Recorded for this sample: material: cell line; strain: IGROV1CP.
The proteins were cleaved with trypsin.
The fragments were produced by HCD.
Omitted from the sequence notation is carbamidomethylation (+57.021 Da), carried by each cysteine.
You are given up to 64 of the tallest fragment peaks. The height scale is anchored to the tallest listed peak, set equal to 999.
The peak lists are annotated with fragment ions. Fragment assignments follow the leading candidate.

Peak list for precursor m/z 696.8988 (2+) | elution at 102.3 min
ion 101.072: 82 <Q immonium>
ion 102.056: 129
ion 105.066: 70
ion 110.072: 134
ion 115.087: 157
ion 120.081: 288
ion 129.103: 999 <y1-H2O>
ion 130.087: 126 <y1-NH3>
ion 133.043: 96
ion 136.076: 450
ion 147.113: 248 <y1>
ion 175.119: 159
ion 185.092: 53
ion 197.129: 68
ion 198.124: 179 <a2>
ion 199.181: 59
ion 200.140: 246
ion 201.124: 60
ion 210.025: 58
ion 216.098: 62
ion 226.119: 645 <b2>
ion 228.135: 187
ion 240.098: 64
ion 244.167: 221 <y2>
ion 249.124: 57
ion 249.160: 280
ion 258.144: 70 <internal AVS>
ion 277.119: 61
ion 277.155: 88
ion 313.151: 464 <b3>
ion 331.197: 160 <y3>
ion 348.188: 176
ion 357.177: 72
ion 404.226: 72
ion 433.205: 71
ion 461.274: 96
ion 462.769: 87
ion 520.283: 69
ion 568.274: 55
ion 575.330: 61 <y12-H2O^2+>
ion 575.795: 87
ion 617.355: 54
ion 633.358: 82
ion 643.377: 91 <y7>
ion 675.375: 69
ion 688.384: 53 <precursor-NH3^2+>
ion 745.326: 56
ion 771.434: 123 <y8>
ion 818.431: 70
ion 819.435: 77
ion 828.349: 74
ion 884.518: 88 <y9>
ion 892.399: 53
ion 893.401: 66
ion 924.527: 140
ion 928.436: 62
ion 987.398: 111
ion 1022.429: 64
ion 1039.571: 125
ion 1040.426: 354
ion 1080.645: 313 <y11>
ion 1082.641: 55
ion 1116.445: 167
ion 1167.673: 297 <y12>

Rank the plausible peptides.
PQSPVIQAAAVSPK - very high, 99%
Probable second peptide in the scan: GSTAHFSGFESCSNGVISNK, charge 3, m/z 695.98; its peaks: 348.188 = y3, 461.274 = y4, 745.326 = b8, 892.399 = b9